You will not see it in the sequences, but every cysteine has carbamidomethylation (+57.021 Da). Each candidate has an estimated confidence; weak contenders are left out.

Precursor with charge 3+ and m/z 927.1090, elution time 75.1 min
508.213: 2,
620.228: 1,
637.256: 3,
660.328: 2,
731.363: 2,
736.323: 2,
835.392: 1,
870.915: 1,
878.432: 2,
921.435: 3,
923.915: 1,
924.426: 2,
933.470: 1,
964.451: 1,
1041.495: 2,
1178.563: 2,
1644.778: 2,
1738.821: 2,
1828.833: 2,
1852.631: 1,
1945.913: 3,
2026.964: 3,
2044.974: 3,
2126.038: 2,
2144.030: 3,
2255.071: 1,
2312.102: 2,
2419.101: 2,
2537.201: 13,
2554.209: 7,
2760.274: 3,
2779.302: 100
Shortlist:
1. (-17.03)-QNPQGEVVVSNGYFVHYFAPSDVSR | very strong
Elemental formula: C126H179N33O39 | Theoretical neutral mass: 2778.3038 Da | Share of listed intensity explained: 90% | Bond coverage: 12 of 24 | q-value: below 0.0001 | Stretches of unproven order: Q1-N2, P3-G5, V9-N11, G12-V15, P20-D22, V23-R25
Ions assigned: 508.213 [b(5)+], 620.228 [b(6)-NH3+], 637.256 [b(6)+], 660.328 [y(6)+], 731.363 [y(7)+], 736.323 [b(7)+], 835.392 [b(8)+], 870.915 [y(15)-H2O++], 878.432 [y(8)+], 921.435 [prec-NH3+++], 964.451 [y(17)-NH3++], 1041.495 [y(9)+], 1178.563 [y(10)+], 1644.778 [y(14)+], 1738.821 [b(16)+], 1828.833 [y(16)-NH3+], 2026.964 [y(18)-NH3+], 2126.038 [y(19)-NH3+], 2255.071 [y(20)-NH3+], 2312.102 [y(21)-NH3+], 2419.101 [b(22)+], 2537.201 [y(23)-NH3+], 2554.209 [y(23)+], 2779.302 [prec+]

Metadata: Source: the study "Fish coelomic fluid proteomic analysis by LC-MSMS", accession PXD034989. Proteins were subjected to digestion with trypsin. The instrument in this experiment was timsTOF Pro.